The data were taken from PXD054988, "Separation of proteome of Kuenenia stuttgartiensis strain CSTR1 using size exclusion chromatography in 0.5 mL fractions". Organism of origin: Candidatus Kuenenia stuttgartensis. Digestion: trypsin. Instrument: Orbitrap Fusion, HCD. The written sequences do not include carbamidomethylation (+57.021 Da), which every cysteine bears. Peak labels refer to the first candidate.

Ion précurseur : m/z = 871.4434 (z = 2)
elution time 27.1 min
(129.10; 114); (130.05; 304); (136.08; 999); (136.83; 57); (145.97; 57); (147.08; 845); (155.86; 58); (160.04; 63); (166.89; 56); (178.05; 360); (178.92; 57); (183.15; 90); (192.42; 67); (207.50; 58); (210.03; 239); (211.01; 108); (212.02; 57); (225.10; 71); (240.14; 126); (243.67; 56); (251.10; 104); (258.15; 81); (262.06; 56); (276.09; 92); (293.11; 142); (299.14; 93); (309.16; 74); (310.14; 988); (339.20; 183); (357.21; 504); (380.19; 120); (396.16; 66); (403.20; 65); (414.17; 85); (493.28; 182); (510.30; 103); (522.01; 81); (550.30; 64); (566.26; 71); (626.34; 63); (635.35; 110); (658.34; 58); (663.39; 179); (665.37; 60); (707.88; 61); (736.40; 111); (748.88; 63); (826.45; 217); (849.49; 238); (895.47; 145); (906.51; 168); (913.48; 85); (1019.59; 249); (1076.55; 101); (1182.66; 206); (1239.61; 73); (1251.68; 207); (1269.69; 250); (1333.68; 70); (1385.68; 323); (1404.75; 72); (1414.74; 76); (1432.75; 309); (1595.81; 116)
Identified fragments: 147.08 -> y1+, 310.14 -> y2+, 1385.68 -> y12+, 258.15 -> b2+, 357.21 -> b3+, 665.37 -> b6+, 736.40 -> b7+, 849.49 -> b8+, 906.51 -> b9+, 1019.59 -> b10+, 510.30 -> b10++, 1182.66 -> b11+, 1269.69 -> b12+, 635.35 -> b12++, 1432.75 -> b13+, 1595.81 -> b14+, 130.05 -> y1-NH3+, 293.11 -> y2-NH3+, 240.14 -> b2-H2O+, 339.20 -> b3-H2O+, 1251.68 -> b12-H2O+, 626.34 -> b12-H2O++, 1414.74 -> b13-H2O+, 707.88 -> b13-H2O++, 1404.75 -> a13+, 251.10 -> internal YS, 309.16 -> internal PPN, 380.19 -> internal PPNA, 396.16 -> internal YSY-H2O, 414.17 -> internal YSY, 493.28 -> internal PPNAL, 550.30 -> internal PPNALG, 136.08 -> Imm-Y
Proposed sequence: KEVPPNALGLYSYYQ
Match probability: 0.99
Mods: none
Formula: C82H120N18O24
Monoisotopic mass: 1740.8723 Da
Share of listed intensity explained: 72%
Cleavages seen: 11 of 14
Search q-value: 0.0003
Source protein: Glutamate synthase (NADPH) large chain (KsCSTR_24380, Q1Q3W5)
Residues: 455-469
Species: Kuenenia stuttgartiensis
Order taken from the database: K1-E2, P4-N6